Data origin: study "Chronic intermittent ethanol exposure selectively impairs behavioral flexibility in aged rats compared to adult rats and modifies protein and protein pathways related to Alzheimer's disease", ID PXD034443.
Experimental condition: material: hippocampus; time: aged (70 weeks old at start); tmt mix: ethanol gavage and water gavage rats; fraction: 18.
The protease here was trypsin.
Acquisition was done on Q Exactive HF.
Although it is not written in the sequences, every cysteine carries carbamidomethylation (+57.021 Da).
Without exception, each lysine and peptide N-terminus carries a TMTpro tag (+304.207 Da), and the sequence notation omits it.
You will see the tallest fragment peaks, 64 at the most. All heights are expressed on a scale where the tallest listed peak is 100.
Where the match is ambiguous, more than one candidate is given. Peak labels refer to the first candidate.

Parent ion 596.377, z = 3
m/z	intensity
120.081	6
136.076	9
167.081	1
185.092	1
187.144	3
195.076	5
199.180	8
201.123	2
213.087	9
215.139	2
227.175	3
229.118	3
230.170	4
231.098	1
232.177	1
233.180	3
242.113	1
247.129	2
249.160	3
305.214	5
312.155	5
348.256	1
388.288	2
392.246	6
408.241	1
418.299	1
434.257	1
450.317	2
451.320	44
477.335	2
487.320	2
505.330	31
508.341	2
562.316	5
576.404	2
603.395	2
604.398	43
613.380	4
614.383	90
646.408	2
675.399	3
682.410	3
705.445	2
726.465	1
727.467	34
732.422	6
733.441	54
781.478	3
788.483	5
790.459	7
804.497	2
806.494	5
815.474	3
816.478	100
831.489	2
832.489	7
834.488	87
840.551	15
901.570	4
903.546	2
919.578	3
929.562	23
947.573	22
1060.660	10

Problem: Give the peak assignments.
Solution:
| m/z | ion |
|---|---|
| 136.076 | immonium Y |
| 187.144 | int. TI-CO |
| 199.180 | int. IL-CO |
| 201.123 | int. VE-CO |
| 213.087 | int. ET-H2O |
| 215.139 | int. TI |
| 227.175 | int. IL |
| 229.118 | int. VE |
| 231.098 | int. ET |
| 305.214 | tag ion |
| 392.246 | b1+ |
| 451.320 | y1+ |
| 477.335 | a2+ |
| 487.320 | b2-H2O+ |
| 505.330 | b2+ |
| 576.404 | a3+ |
| 604.398 | b3+ |
| 614.383 | y2+ |
| 705.445 | a4+ |
| 727.467 | y3+ |
| 733.441 | b4+ |
| 806.494 | a5+ |
| 816.478 | b5-H2O+ |
| 834.488 | b5+ |
| 840.551 | y4+ |
| 919.578 | a6+ |
| 929.562 | b6-H2O+ |
| 947.573 | b6+ |
| 1060.660 | b7+ |

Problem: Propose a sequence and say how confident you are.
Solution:
- SIVETILIYK - 0.99